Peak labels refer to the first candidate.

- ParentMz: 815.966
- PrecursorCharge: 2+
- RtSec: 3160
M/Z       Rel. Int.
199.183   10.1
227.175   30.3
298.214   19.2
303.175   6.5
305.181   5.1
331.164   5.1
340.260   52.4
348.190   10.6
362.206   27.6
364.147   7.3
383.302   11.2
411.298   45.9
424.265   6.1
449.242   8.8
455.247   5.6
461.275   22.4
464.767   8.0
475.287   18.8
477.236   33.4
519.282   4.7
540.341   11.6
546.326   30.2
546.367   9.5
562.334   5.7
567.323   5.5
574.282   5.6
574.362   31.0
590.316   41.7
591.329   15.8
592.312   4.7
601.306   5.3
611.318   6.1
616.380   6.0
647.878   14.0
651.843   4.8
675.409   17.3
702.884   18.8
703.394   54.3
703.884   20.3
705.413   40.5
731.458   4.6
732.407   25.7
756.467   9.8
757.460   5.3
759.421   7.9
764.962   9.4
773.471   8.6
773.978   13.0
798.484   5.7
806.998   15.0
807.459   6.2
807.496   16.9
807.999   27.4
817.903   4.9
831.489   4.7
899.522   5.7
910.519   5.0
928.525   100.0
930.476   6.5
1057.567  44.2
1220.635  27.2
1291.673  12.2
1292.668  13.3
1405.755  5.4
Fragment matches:
  305.181 y3 +TGK
  362.206 y4 +G
  475.287 y5 +I
  546.326 y6 +A
  732.407 y7 +W
  831.489 y8 +V
  928.525 y9 +P
  464.767 y9++
  1057.567 y10 +E
  1220.635 y11 +Y
  1291.673 y12 +A
  702.884 y13++ +L
  759.421 y14++ +I
  227.175 b2 +II
  340.260 b3 +L
  411.298 b4 +A
  574.362 b5 +Y
  703.394 b6 +E
  899.522 b8 +PV
  910.519 y9-H2O
  199.183 a2
  383.302 a4
  546.367 a5
  675.409 a6
  807.459 prec-NH3++
  298.214 internal ILA
  348.190 internal LAY
  461.275 internal ILAY
  477.236 internal LAYE
  1292.668 y12 13C
Likeliest peptide: IILAYEPVWAIGTGK (99%)
Molecular formula: C79H123N17O20; Backbone bonds with an ion: 12 of 14; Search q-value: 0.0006; Protein match: Triosephosphate isomerase (tpiA, A0A5M5ZUY7); Species: Phocaeicola dorei; Neutral mass: 1629.917 Da; Stretches of unproven order: T13-K15

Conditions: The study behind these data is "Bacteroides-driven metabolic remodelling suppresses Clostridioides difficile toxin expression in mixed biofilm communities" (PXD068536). Origin (species): Phocaeicola dorei CL02T00C15. The sample: strain: CL02T00C15; medium: SAB+ broth. Digested with trypsin. MS used: timsTOF Pro.